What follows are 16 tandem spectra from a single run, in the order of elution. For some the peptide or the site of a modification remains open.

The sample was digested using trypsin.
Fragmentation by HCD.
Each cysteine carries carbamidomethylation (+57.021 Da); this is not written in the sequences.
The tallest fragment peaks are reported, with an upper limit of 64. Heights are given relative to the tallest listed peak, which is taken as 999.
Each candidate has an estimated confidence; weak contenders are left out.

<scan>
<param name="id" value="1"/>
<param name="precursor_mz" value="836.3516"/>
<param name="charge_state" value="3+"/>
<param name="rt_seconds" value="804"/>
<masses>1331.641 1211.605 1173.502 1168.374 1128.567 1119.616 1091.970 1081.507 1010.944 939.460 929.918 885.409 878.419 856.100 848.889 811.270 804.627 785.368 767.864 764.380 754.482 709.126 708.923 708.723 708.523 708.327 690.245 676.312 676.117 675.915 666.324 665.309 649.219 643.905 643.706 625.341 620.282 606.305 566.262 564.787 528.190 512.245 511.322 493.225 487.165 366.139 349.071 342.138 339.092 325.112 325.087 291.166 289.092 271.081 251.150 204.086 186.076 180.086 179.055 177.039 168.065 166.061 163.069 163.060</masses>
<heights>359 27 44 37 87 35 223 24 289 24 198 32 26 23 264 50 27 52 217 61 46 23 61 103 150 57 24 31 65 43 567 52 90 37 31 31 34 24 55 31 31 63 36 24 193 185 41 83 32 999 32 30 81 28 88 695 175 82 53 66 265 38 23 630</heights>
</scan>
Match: IHN[Glycan:HexNAc2Hex6]VTASDSGK
Confidence: 90%
Precursor mass error: +0.1 ppm
Stretches of unproven order: I1-H2, T5-A6, S7-D8, S9-K11
Peak identities: HexNAc-2H2O = 168.065, HexNAc-H2O = 186.076, HexNAc = 204.086, b2 = 251.150, y3 = 291.166, HexHexNAc = 366.139, y5 = 493.225, Y2+++ = 512.245, Hex2HexNAc = 528.190, Y0++ = 564.787, Y3+++ = 566.262, Y4+++ = 620.282, y7 = 665.309, Y1++ = 666.324, y8 = 764.380, Y2++ = 767.864, Y3++ = 848.889, y9 = 878.419, Y4++ = 929.918, Y5++ = 1010.944, Y0 = 1128.567, Y1 = 1331.641

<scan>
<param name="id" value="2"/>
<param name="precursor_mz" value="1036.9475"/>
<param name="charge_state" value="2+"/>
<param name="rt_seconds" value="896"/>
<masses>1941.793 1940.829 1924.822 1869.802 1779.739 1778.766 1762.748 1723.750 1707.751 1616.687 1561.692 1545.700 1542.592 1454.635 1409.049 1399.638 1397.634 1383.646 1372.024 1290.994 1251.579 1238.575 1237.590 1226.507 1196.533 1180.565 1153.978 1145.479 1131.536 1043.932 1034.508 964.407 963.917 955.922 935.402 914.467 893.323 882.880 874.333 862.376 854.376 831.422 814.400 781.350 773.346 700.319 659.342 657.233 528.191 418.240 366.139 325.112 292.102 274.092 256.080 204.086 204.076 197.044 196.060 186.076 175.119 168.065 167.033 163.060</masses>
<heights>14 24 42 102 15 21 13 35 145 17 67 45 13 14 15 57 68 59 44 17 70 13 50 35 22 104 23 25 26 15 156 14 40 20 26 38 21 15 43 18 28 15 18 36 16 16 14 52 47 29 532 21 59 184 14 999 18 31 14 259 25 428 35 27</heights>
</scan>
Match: AINDTAAR carrying about 1241 Da of N-glycan of unsettled composition
Confidence: 90%
Peak identities: HexNAc-2H2O = 168.065, y1 = 175.119, HexNAc-H2O = 186.076, HexNAc = 204.086, HexHexNAc = 366.139, y4 = 418.240, Hex2HexNAc = 528.191, Y3++ = 700.319, Y4++ = 781.350, Y0 = 831.422, Y5++ = 862.376, Y1 = 1034.508, Y1+Fuc = 1180.565, Y2 = 1237.590, Y2+Fuc = 1383.646, Y3 = 1399.638, Y4 = 1561.692, Y5 = 1723.750

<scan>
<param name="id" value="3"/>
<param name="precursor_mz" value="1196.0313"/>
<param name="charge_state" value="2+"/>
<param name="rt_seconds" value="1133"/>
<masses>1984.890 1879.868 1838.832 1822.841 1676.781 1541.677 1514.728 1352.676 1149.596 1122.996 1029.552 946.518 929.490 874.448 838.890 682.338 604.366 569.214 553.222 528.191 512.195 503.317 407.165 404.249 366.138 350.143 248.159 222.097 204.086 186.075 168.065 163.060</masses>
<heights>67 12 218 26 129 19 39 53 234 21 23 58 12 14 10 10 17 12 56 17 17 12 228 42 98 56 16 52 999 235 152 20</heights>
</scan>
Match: LN[Glycan:HexNAc4Hex3Fuc1]DTVGVTK
Confidence: 90%
Precursor mass error: +0.4 ppm
Stretches of unproven order: L1-D3, G6-V7, T8-K9
Peak identities: HexNAc-2H2O = 168.065, HexNAc-H2O = 186.075, HexNAc = 204.086, y2 = 248.159, HexHexNAc = 366.138, y4 = 404.249, y5 = 503.317, HexHexNAcFuc = 512.195, Hex2HexNAc = 528.191, y6 = 604.366, b7-NH3 = 682.338, Y4++ = 838.890, Y0 = 946.518, Y1 = 1149.596, Y2 = 1352.676, Y3 = 1514.728, Y4 = 1676.781, Y5 = 1838.832

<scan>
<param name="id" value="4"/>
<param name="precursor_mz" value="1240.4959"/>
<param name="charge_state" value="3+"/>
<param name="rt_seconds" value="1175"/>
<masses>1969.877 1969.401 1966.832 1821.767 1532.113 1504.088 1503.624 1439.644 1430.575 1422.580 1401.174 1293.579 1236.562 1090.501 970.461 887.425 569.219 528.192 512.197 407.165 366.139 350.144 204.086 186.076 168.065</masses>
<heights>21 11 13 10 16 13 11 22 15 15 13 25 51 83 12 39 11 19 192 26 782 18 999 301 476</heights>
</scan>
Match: no peptide assigned

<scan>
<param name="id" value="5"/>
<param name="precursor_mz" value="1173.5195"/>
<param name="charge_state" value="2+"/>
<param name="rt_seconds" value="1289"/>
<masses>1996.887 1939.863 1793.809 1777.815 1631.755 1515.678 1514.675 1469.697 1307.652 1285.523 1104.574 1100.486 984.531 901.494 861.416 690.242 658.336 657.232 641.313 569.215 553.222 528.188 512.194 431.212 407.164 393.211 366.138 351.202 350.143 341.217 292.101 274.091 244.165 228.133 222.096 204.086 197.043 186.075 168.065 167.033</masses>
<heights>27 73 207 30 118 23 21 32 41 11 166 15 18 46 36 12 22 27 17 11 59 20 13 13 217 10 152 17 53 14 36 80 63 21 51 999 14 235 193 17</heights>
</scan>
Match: LNLTTDPK plus an N-glycan near 1445 Da; its composition is open
Confidence: 90%
Peak identities: HexNAc-2H2O = 168.065, HexNAc-H2O = 186.075, HexNAc = 204.086, b2 = 228.133, y2 = 244.165, b3 = 341.217, HexHexNAc = 366.138, int. LTTD = 431.212, HexHexNAcFuc = 512.194, Hex2HexNAc = 528.188, b6-NH3 = 641.313, b6 = 658.336, Y0 = 901.494, Y1 = 1104.574, Y2 = 1307.652, Y3 = 1469.697, Y4 = 1631.755, Y5 = 1793.809

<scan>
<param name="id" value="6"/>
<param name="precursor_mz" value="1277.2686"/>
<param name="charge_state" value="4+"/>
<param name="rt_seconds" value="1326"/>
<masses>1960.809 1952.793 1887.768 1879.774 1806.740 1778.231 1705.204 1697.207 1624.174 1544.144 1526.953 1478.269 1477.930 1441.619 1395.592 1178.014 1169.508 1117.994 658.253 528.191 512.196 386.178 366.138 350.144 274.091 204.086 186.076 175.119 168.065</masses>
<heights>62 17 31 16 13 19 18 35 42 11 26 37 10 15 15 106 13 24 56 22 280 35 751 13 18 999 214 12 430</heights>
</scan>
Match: no confident match

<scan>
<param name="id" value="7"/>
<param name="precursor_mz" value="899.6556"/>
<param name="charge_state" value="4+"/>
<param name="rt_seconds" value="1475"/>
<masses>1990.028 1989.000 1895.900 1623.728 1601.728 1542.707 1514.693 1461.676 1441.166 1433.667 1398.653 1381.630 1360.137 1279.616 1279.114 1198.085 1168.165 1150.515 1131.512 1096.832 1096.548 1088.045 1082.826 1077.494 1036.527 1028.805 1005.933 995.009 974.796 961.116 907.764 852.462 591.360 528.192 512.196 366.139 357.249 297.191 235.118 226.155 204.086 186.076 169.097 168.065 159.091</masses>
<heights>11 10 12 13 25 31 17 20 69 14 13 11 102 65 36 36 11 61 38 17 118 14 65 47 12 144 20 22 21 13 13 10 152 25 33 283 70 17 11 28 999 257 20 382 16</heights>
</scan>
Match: APKPVEMVEN[Glycan:HexNAc4Hex4Fuc1]STDPHPIK
Confidence: 90%
Precursor mass error: +0.8 ppm
Stretches of unproven order: A1-P2, P4-V8, E9-D13, P14-H15, P16-K18
Peak identities: HexNAc-2H2O = 168.065, b2 = 169.097, HexNAc-H2O = 186.076, HexNAc = 204.086, int. PK = 226.155, int. PH = 235.118, b3 = 297.191, y3 = 357.249, HexHexNAc = 366.139, HexHexNAcFuc = 512.196, Hex2HexNAc = 528.192, y5 = 591.360, b8 = 852.462, Y5+++ = 961.116, Y0++ = 995.009, Y1++ = 1096.548, Y2++ = 1198.085, Y3++ = 1279.114, Y3++ 13C = 1279.616, Y4++ = 1360.137, b13-NH3 = 1381.630, b13 = 1398.653, Y5++ = 1441.166, Y0 = 1989.000

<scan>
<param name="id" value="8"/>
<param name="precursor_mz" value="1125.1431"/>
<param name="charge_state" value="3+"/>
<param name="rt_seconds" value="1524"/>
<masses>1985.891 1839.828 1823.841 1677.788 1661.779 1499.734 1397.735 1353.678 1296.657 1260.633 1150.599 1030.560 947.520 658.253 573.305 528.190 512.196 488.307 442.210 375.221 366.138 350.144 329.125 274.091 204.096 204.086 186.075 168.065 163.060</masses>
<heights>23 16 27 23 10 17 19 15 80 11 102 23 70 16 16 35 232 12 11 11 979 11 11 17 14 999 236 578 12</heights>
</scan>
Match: NMTLLVEK plus an N-glycan near 2426 Da; its composition is open
Confidence: 90%
Peak identities: HexNAc-2H2O = 168.065, HexNAc-H2O = 186.075, HexNAc = 204.086, b3-H2O = 329.125, HexHexNAc = 366.138, y3 = 375.221, b4-H2O = 442.210, y4 = 488.307, HexHexNAcFuc = 512.196, Hex2HexNAc = 528.190, b5 = 573.305, Y0 = 947.520, Y1 = 1150.599, Y1+Fuc = 1296.657, Y2 = 1353.678, Y2+Fuc = 1499.734, Y4 = 1677.788, Y5 = 1839.828

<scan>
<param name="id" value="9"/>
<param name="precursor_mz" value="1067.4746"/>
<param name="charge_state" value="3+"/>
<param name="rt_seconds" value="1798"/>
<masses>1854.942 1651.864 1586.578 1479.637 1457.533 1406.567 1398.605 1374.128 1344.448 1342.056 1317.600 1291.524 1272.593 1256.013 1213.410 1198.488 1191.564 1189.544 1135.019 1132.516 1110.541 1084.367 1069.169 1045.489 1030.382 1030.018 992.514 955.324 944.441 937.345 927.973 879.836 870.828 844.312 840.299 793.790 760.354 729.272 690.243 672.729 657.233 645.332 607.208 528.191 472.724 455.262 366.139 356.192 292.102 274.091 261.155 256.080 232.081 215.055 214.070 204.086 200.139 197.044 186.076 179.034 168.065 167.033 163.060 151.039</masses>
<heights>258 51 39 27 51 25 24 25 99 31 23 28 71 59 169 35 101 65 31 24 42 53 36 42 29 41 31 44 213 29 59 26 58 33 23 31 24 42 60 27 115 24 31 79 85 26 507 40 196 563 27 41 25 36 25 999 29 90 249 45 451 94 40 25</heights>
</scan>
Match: no peptide assigned

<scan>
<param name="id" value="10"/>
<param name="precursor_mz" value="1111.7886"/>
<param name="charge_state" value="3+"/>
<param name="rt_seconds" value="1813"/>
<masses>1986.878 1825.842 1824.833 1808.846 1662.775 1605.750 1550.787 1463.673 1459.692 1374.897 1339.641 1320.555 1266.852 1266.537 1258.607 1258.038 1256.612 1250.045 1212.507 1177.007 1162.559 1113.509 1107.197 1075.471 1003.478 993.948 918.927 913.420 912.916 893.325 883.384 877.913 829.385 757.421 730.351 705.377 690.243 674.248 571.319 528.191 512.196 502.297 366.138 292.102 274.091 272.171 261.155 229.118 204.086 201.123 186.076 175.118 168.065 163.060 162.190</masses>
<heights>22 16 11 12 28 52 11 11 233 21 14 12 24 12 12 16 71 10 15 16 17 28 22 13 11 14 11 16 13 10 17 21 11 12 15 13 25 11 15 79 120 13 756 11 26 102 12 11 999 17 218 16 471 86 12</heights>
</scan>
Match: DIYTFDGALNK plus an N-glycan near 2077 Da; its composition is open
Confidence: 90%
Peak identities: HexNAc-2H2O = 168.065, HexNAc-H2O = 186.076, a2 = 201.123, HexNAc = 204.086, b2 = 229.118, y2 = 261.155, HexHexNAc = 366.138, y5 = 502.297, HexHexNAcFuc = 512.196, Hex2HexNAc = 528.191, Y1++ = 730.351, b8 = 883.384, Y3++ = 912.916, Y3++ 13C = 913.420, Y4++ = 993.948, Y0 = 1256.612, Y1 = 1459.692, Y1+Fuc = 1605.750, Y2 = 1662.775, Y2+Fuc = 1808.846, Y3 = 1824.833, Y3 13C = 1825.842, Y4 = 1986.878

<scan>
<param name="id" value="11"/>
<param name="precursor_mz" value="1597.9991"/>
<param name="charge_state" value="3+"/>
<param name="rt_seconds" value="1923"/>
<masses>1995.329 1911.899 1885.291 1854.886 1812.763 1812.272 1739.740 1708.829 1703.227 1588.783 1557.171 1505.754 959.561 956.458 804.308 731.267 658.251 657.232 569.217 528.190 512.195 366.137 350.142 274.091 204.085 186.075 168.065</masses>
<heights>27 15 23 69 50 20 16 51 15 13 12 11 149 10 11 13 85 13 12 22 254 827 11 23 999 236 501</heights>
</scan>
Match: not identified

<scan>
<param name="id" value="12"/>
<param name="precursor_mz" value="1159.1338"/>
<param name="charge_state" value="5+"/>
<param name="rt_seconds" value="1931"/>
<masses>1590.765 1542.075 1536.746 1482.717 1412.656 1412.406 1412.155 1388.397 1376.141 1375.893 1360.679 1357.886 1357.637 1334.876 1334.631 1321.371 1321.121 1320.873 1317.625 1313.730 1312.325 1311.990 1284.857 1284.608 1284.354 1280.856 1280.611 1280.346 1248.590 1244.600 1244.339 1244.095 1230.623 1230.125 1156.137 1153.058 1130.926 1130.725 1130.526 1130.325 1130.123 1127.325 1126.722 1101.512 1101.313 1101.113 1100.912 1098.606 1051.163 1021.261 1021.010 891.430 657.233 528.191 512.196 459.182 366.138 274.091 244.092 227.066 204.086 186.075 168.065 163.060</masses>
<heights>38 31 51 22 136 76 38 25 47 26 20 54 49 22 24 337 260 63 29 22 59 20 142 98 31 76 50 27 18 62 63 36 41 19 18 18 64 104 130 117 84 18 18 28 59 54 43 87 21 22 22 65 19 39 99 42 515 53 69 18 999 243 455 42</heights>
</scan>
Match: unknown

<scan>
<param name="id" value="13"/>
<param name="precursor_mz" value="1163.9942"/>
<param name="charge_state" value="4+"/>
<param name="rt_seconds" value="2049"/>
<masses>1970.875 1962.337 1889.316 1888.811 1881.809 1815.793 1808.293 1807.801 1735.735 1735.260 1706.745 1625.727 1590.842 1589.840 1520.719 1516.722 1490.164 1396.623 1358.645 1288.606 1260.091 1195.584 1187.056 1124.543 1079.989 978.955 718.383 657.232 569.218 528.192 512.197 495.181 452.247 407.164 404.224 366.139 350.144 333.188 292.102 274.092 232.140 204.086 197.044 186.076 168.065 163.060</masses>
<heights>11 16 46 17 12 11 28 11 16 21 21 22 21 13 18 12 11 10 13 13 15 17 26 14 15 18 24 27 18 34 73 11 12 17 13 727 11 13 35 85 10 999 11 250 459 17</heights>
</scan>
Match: ITPNNNGTYACFVSNLATGR with an N-glycan of about 2483 Da, composition not settled
Confidence: 90%
Peak identities: HexNAc-2H2O = 168.065, HexNAc-H2O = 186.076, HexNAc = 204.086, y2 = 232.140, y3 = 333.188, HexHexNAc = 366.139, y4 = 404.224, HexHexNAcFuc = 512.197, Hex2HexNAc = 528.192, y7 = 718.383, y10 = 1124.543, Y1++ = 1187.056, y11 = 1195.584, Y1+Fuc++ = 1260.091, Y2++ = 1288.606, y12 = 1358.645, y14 = 1516.722

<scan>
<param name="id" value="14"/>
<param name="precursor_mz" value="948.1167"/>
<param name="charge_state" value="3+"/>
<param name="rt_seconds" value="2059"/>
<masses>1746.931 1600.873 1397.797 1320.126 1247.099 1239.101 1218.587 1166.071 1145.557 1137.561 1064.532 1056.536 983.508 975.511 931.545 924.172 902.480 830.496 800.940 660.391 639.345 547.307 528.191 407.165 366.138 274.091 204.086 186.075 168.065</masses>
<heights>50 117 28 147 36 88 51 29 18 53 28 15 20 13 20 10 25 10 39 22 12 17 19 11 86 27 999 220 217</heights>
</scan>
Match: VPGN[Glycan:HexNAc4Hex3Fuc1]VTAVLGETLK
Confidence: 90%
Precursor mass error: +0.6 ppm
Stretches of unproven order: V1-V5, G10-K14
Peak identities: HexNAc-2H2O = 168.065, HexNAc-H2O = 186.075, HexNAc = 204.086, HexHexNAc = 366.138, Hex2HexNAc = 528.191, y5 = 547.307, b7 = 639.345, y6 = 660.391, Y1++ = 800.940, y8 = 830.496, Y2++ = 902.480, y9 = 931.545, Y2+Fuc++ = 975.511, Y3++ = 983.508, Y4++ = 1064.532, Y5++ = 1145.557, Y0 = 1397.797, Y1 = 1600.873, Y1+Fuc = 1746.931

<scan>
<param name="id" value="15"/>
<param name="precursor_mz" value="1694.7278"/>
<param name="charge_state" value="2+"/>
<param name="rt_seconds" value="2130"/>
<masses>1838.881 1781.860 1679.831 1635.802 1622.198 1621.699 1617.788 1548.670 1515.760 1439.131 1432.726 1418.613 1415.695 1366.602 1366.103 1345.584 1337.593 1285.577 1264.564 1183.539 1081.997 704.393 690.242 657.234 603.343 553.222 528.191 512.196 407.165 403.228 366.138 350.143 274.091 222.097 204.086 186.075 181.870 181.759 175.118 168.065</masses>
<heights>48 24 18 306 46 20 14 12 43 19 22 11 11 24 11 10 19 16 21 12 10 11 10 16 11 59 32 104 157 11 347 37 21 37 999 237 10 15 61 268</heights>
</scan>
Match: DTGELNVTSILDR carrying about 1956 Da of N-glycan of unsettled composition
Confidence: 90%
Peak identities: HexNAc-2H2O = 168.065, y1 = 175.118, HexNAc-H2O = 186.075, HexNAc = 204.086, HexHexNAc = 366.138, y3 = 403.228, HexHexNAcFuc = 512.196, Hex2HexNAc = 528.191, y5 = 603.343, y6 = 704.393, Y4++ = 1081.997, Y0 = 1432.726, Y1 = 1635.802, Y1+Fuc = 1781.860, Y2 = 1838.881

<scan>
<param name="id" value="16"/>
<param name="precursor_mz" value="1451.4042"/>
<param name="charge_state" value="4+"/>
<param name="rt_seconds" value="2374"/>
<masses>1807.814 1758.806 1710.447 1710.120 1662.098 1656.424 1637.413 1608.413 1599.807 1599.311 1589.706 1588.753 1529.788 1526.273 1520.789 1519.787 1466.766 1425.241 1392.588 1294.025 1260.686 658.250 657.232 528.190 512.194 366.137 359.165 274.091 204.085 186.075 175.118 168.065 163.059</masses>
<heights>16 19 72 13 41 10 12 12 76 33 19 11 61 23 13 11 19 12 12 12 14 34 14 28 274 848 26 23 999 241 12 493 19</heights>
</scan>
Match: unknown